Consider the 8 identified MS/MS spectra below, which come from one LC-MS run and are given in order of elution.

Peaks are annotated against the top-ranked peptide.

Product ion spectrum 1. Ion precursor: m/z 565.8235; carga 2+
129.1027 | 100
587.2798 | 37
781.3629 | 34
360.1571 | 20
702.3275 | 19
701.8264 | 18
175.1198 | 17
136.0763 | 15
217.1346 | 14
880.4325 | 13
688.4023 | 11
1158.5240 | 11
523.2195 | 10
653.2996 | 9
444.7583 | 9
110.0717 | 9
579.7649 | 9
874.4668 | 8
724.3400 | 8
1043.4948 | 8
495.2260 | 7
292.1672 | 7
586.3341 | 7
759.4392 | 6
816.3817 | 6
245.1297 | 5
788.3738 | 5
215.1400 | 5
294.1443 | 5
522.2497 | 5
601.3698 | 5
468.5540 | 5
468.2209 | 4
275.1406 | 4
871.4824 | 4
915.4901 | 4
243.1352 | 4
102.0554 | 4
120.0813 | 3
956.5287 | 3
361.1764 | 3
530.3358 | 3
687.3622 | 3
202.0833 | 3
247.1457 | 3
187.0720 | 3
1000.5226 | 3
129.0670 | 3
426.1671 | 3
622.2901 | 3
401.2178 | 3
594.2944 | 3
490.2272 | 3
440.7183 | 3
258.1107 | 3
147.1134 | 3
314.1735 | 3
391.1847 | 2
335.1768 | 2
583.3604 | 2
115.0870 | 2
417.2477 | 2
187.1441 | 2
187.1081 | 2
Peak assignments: 175.1198 -> y1, 401.2178 -> y3, 444.7583 -> y7++, 243.1352 -> b2, 314.1735 -> b3, 956.5287 -> b8, 687.3622 -> y5-NH3, 871.4824 -> y7-NH3, 1000.5226 -> y8-NH3, 215.1400 -> a2, 102.0554 -> immonium E, 120.0813 -> immonium F
ID: IEAIFRPER
Probability: 90%
Calculated monoisotopic mass: 1129.6244 Da
Cleavages seen: 4 of 8
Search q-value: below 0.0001
Residues whose order the peaks leave open: I1-E2, I4-R6, P7-E8
Probably mixed in: YKPFDYVGHPEADR, charge 3, m/z 565.27; its peaks: 292.1672 -> b2, 490.2272 -> y4, 587.2798 -> y5, 724.3400 -> y6, 781.3629 -> y7, 880.4325 -> y8, 1043.4948 -> y9, 1158.5240 -> y10

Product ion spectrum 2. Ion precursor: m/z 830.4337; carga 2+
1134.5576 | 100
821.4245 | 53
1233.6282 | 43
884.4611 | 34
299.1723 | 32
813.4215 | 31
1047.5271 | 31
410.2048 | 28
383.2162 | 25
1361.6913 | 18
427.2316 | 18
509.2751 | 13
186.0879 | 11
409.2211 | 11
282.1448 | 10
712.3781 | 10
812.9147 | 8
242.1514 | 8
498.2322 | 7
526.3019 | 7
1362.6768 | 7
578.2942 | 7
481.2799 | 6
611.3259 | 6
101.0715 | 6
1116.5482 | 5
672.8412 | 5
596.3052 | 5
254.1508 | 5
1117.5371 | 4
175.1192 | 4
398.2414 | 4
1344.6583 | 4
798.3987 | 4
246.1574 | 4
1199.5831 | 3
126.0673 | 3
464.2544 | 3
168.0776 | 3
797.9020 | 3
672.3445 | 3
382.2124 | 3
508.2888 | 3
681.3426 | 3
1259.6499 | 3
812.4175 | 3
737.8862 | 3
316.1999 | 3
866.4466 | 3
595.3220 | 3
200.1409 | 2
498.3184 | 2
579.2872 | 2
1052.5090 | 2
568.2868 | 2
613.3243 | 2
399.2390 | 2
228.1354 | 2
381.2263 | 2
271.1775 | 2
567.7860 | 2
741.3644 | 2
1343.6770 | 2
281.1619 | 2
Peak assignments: 175.1192 -> y1, 246.1574 -> y2, 383.2162 -> y3, 611.3259 -> y5, 712.3781 -> y6, 813.4215 -> y7, 884.4611 -> y8, 1047.5271 -> y9, 1134.5576 -> y10, 567.7860 -> y10++, 1233.6282 -> y11, 1361.6913 -> y12, 681.3426 -> y12++, 737.8862 -> y13++, 186.0879 -> b2, 299.1723 -> b3, 427.2316 -> b4, 526.3019 -> b5, 613.3243 -> b6, 866.4466 -> y8-H2O, 1116.5482 -> y10-H2O, 1117.5371 -> y10-NH3, 1343.6770 -> y12-H2O, 1344.6583 -> y12-NH3, 672.3445 -> y12-H2O++, 672.8412 -> y12-NH3++, 168.0776 -> b2-H2O, 281.1619 -> b3-H2O, 282.1448 -> b3-NH3, 409.2211 -> b4-H2O, 410.2048 -> b4-NH3, 508.2888 -> b5-H2O, 509.2751 -> b5-NH3, 595.3220 -> b6-H2O, 596.3052 -> b6-NH3, 1259.6499 -> b12-H2O, 101.0715 -> a1, 271.1775 -> a3, 399.2390 -> a4, 821.4245 -> precursor-H2O++, 200.1409 -> int. QV-CO, 228.1354 -> int. QV, 242.1514 -> int. LQ, 398.2414 -> int. GLQV, 568.2868 -> y10++ 13C
ID: QGLQVSYATTLDHAR
Probability: 99%
Calculated monoisotopic mass: 1658.8376 Da
Cleavages seen: 12 of 14
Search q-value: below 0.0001
Residues whose order the peaks leave open: Q1-G2, L11-D12

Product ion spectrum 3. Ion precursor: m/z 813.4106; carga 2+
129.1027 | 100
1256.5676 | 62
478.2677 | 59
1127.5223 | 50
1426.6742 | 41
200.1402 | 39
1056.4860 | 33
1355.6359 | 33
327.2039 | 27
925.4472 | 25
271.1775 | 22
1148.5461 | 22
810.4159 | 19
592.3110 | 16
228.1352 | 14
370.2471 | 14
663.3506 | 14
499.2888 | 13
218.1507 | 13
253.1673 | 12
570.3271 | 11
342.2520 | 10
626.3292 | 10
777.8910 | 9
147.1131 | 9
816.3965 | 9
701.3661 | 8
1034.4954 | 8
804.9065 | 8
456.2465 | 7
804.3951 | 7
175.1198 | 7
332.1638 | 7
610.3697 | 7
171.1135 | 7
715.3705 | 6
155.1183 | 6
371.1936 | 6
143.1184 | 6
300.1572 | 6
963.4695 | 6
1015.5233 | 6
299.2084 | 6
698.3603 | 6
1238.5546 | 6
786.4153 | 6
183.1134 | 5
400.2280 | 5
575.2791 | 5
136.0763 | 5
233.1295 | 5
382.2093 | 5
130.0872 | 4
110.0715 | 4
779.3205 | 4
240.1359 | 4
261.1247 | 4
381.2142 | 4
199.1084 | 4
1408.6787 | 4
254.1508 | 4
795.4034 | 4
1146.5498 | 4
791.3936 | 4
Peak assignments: 147.1131 -> y1, 218.1507 -> y2, 777.8910 -> y14++, 171.1135 -> b2, 300.1572 -> b3, 371.1936 -> b4, 1408.6787 -> b13, 129.1027 -> y1-H2O, 130.0872 -> y1-NH3, 200.1402 -> y2-H2O, 143.1184 -> a2, 804.3951 -> precursor-H2O++, 136.0763 -> immonium Y
ID: AVEAMDFANPYAKAK
Probability: 90%
Calculated monoisotopic mass: 1624.7919 Da
Cleavages seen: 6 of 14
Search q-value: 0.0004
Residues whose order the peaks leave open: M5-K13

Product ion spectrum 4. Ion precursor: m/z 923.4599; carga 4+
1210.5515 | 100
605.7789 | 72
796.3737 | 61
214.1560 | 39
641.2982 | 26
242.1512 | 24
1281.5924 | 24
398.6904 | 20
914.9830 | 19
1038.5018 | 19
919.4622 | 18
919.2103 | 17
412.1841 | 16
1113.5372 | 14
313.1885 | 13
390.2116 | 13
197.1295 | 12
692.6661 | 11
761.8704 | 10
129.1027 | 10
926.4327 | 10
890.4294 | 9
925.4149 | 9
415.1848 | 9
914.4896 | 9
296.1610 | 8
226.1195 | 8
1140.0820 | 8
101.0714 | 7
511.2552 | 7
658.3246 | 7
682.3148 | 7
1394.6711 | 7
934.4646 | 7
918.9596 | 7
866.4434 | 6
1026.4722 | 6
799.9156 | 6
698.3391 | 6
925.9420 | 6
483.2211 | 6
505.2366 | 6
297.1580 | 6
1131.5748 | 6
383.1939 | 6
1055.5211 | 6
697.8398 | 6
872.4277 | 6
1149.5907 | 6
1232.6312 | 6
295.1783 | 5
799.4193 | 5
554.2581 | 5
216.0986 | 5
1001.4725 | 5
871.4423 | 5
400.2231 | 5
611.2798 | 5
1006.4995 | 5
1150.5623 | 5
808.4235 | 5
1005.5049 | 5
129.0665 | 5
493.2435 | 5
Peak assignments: 390.2116 -> y4, 505.2366 -> y5, 796.3737 -> y8, 398.6904 -> y8++, 925.4149 -> y9, 1026.4722 -> y10, 1210.5515 -> y12, 605.7789 -> y12++, 1281.5924 -> y13, 641.2982 -> y13++, 1394.6711 -> y14, 697.8398 -> y14++, 761.8704 -> y16++, 890.4294 -> y19++, 925.9420 -> y20++, 1038.5018 -> y22++, 692.6661 -> y22+++, 1150.5623 -> y34+++, 242.1512 -> b2, 313.1885 -> b3, 400.2231 -> b4, 1131.5748 -> b10, 808.4235 -> b14++, 295.1783 -> b3-H2O, 296.1610 -> b3-NH3, 383.1939 -> b4-NH3, 511.2552 -> b5-NH3, 658.3246 -> b6-NH3, 871.4423 -> b8-H2O, 872.4277 -> b8-NH3, 799.4193 -> b14-H2O++, 799.9156 -> b14-NH3++, 1005.5049 -> b18-NH3++, 1140.0820 -> b22-H2O++, 1232.6312 -> b24-NH3++, 101.0714 -> a1, 214.1560 -> a2, 918.9596 -> precursor-H2O++++, 919.2103 -> precursor-NH3++++, 129.0665 -> int. AG, 216.0986 -> int. SQ, 226.1195 -> int. QP, 297.1580 -> int. PQA, 412.1841 -> int. PQAD, 415.1848 -> int. PSTE, 483.2211 -> int. PQADA, 554.2581 -> int. PQADAA, 698.3391 -> y14++ 13C, 919.4622 -> precursor-NH3++++ 13C
ID: QIASQFDVELKLDQPQADAAGALAPSTEPGHDGASR
Probability: 90%
Calculated monoisotopic mass: 3689.7921 Da
Cleavages seen: 16 of 35
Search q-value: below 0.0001
Residues whose order the peaks leave open: Q1-I2, Q5-L10, K11-Q14, P15-Q16, D18-A20, G21-A22, P25-S26, P29-H31, G33-R36

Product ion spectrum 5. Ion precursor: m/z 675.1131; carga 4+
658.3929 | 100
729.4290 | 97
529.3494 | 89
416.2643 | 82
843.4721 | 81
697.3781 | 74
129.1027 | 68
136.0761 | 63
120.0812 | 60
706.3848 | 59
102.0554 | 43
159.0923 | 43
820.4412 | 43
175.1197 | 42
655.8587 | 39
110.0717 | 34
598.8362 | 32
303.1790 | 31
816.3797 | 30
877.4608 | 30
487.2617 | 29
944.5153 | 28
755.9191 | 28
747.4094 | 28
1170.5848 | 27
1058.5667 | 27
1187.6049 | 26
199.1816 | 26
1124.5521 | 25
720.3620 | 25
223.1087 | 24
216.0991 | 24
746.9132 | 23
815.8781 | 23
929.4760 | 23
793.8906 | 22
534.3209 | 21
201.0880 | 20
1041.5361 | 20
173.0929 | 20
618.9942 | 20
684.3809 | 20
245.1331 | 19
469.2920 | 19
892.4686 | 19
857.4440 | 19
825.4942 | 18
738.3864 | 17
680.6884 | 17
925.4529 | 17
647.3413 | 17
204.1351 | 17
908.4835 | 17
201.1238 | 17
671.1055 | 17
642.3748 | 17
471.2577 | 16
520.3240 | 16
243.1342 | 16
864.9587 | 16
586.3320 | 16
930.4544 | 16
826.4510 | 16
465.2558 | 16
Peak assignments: 175.1197 -> y1, 303.1790 -> y2, 416.2643 -> y3, 529.3494 -> y4, 658.3929 -> y5, 729.4290 -> y6, 843.4721 -> y7, 944.5153 -> y8, 1058.5667 -> y9, 1187.6049 -> y10, 469.2920 -> b4, 825.4942 -> b7, 534.3209 -> b9++, 598.8362 -> b10++, 655.8587 -> b11++, 706.3848 -> b12++, 471.2577 -> b12+++, 755.9191 -> b13++, 820.4412 -> b14++, 877.4608 -> b15++, 618.9942 -> b16+++, 680.6884 -> b18+++, 826.4510 -> y7-NH3, 1041.5361 -> y9-NH3, 1170.5848 -> y10-NH3, 647.3413 -> b11-NH3++, 697.3781 -> b12-H2O++, 746.9132 -> b13-H2O++, 747.4094 -> b13-NH3++, 173.0929 -> int. AE-CO, 201.0880 -> int. AE, 201.1238 -> int. TV, 216.0991 -> int. NT, 243.1342 -> int. EI, 102.0554 -> immonium E
ID: RLQAKLDEIENTVENTNAEIIQR
Probability: 99%
Calculated monoisotopic mass: 2696.4093 Da
Cleavages seen: 16 of 22
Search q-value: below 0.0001
Residues whose order the peaks leave open: R1-A4, K5-D7, E8-I9

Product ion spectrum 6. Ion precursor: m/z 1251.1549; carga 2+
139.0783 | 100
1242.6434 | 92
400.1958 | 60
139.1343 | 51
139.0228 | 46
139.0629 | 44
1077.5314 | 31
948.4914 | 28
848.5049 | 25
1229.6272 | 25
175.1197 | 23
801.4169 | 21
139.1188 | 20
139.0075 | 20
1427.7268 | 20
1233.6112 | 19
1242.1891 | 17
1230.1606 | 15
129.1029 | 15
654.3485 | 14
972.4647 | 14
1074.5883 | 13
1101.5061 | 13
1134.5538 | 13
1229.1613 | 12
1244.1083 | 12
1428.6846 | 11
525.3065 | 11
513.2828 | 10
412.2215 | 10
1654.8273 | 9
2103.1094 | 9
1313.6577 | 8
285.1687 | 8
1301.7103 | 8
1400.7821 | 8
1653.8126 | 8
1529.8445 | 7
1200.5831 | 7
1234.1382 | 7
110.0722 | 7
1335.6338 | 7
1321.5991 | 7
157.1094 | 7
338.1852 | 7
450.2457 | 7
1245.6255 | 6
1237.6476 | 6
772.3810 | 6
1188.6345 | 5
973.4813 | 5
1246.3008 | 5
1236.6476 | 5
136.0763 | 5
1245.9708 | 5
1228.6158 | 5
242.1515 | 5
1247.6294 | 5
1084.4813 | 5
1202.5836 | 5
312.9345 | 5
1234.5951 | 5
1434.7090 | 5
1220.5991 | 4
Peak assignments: 175.1197 -> y1, 450.2457 -> y4, 848.5049 -> y8, 1074.5883 -> y10, 1188.6345 -> y11, 1301.7103 -> y12, 1400.7821 -> y13, 1529.8445 -> y14, 285.1687 -> b2, 400.1958 -> b3, 513.2828 -> b4, 772.3810 -> b6, 972.4647 -> b8, 1101.5061 -> b9, 1200.5831 -> b10, 1313.6577 -> b11, 1427.7268 -> b12, 1653.8126 -> b14, 157.1094 -> y1-H2O, 1084.4813 -> b9-NH3, 1242.6434 -> precursor-NH3++, 1654.8273 -> b14 13C
ID: RQDIQMAEEVLNPEALTIGFAR
Probability: 99%
Calculated monoisotopic mass: 2500.2744 Da
Cleavages seen: 12 of 21
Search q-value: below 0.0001
Residues whose order the peaks leave open: R1-Q2, Q5-M6, A7-E8, P13-E14, A15-I18, G19-A21

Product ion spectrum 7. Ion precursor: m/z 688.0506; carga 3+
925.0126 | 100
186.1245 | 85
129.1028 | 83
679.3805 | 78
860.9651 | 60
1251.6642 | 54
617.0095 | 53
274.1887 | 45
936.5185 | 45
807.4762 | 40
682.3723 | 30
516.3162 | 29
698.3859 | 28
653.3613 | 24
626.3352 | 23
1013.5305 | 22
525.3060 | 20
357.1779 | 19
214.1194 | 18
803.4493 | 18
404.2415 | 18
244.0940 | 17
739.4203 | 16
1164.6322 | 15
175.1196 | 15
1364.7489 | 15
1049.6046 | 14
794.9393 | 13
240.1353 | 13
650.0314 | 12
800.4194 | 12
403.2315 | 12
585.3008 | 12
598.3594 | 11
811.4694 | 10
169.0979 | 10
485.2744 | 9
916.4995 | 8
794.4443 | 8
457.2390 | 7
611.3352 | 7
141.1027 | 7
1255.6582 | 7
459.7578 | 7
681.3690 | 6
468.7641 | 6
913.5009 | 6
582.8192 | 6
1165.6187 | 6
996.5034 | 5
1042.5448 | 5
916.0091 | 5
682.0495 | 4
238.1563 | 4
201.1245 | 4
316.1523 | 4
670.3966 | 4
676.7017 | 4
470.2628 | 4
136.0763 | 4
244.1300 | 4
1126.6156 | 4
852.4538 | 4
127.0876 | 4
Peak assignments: 175.1196 -> y1, 274.1887 -> y2, 403.2315 -> y3, 516.3162 -> y4, 679.3805 -> y5, 807.4762 -> y6, 404.2415 -> y6++, 936.5185 -> y7, 468.7641 -> y7++, 1049.6046 -> y8, 525.3060 -> y8++, 1164.6322 -> y9, 582.8192 -> y9++, 1251.6642 -> y10, 626.3352 -> y10++, 1364.7489 -> y11, 739.4203 -> y12++, 803.4493 -> y13++, 860.9651 -> y14++, 925.0126 -> y15++, 617.0095 -> y15+++, 650.0314 -> y16+++, 214.1194 -> b2, 457.2390 -> b4, 585.3008 -> b5, 698.3859 -> b6, 811.4694 -> b7, 1013.5305 -> b9, 1126.6156 -> b10, 1255.6582 -> b11, 459.7578 -> y7-H2O++, 794.9393 -> y13-NH3++, 852.4538 -> y14-NH3++, 916.0091 -> y15-H2O++, 916.4995 -> y15-NH3++, 794.4443 -> b7-NH3, 996.5034 -> b9-NH3, 186.1245 -> a2, 682.0495 -> precursor-H2O+++, 682.3723 -> precursor-NH3+++, 201.1245 -> int. IS, 244.0940 -> int. DQ, 244.1300 -> int. KD, 316.1523 -> int. ISD, 357.1779 -> int. DQL, 470.2628 -> int. DQLI, 485.2744 -> int. KDQL, 136.0763 -> immonium Y
ID: NVKDQLISDIEKYLEVR
Probability: 99%
Calculated monoisotopic mass: 2061.1106 Da
Cleavages seen: 16 of 16
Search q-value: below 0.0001
Residues whose order the peaks leave open: none

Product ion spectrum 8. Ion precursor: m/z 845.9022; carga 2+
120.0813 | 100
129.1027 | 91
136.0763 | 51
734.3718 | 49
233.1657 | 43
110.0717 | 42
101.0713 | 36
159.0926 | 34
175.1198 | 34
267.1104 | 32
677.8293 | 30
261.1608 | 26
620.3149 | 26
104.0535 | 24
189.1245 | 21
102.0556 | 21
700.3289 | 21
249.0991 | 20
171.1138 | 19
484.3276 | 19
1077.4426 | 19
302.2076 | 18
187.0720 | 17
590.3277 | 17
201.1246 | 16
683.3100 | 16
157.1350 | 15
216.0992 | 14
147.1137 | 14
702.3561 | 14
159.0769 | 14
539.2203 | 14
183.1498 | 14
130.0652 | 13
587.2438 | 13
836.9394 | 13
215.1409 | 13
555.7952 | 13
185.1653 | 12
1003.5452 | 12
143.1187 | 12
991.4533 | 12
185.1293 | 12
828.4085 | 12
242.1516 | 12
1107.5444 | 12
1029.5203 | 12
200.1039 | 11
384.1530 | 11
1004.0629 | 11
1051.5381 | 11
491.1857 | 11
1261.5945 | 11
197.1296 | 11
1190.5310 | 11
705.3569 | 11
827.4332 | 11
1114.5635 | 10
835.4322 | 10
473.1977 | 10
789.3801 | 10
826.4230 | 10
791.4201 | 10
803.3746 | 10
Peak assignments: 189.1245 -> y2, 302.2076 -> y3, 187.0720 -> b2, 473.1977 -> b5, 587.2438 -> b6, 700.3289 -> b7, 171.1138 -> y2-H2O, 384.1530 -> b4-H2O, 683.3100 -> b7-NH3, 159.0769 -> a2, 101.0713 -> immonium Q, 104.0535 -> immonium M
ID: DASQANIDDM[Oxidation]LAQLGL
Probability: 90%
Calculated monoisotopic mass: 1689.7880 Da
Cleavages seen: 6 of 15
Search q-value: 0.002
Residues whose order the peaks leave open: D1-A2, S3-A5, D8-Q13, G15-L16

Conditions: The study's record names Nitratidesulfovibrio vulgaris str. Hildenborough and Methanococcus maripaludis S2. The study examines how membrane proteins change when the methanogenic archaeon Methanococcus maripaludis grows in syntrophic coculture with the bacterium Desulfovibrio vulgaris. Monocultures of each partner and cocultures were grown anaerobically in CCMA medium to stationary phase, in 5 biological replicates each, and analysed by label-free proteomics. Sample details: material: whole cells; medium: CCMA medium, anaerobic, 37 °C; time: stationary phase. Protein digestion was performed with trypsin. Acquired on Orbitrap Exploris 480 with HCD.